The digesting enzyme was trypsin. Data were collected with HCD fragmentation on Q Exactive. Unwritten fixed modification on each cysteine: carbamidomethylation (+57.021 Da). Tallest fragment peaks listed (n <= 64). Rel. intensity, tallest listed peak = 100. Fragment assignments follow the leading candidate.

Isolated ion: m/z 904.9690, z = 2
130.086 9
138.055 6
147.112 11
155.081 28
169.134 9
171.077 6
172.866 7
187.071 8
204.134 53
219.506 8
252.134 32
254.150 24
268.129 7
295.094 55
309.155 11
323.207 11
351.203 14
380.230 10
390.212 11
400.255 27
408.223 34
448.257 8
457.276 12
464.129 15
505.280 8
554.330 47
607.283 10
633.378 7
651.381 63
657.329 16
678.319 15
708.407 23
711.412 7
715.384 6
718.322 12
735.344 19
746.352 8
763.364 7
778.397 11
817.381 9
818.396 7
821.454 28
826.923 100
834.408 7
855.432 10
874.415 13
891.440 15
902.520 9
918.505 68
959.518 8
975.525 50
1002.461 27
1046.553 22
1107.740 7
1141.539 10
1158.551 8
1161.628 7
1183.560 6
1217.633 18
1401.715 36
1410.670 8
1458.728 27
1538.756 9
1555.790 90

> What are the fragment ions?
y1-17 (130.086) | y1 (147.112) | int. GP (155.081) | int. P(ox)G (171.077) | y2 (204.134) | int. GPP (252.134) | b3 (254.150) | int. GPP(ox) (268.129) | int. GPPG (309.155) | a4 (323.207) | b4 (351.203) | a5 (380.230) | b5-18 (390.212) | y4 (400.255) | b5 (408.223) | int. PPGPV (448.257) | y5 (457.276) | b6 (505.280) | y6 (554.330) | y7 (651.381) | y8 (708.407) | b9-17 (746.352) | b9 (763.364) | y18^2 (778.397) | b10-17 (817.381) | y9 (821.454) | y19^2 (826.923) | b10 (834.408) | y20^2 (855.432) | b11-17 (874.415) | b11 (891.440) | y10 (918.505) | y11 (975.525) | y12 (1046.553) | b14-17 (1141.539) | b14 (1158.551) | y14 (1217.633) | y16 (1401.715) | y17 (1458.728) | y18-17 (1538.756) | y18 (1555.790)

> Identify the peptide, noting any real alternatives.
  VGPPGPSGNAGPP(ox)GPPGPVGK (0.90)

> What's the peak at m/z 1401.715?
The peak at m/z 1401.715 comes from y16, that is, the last 16 residues (PSGNAGPPGPPGPVGK), charge 1+.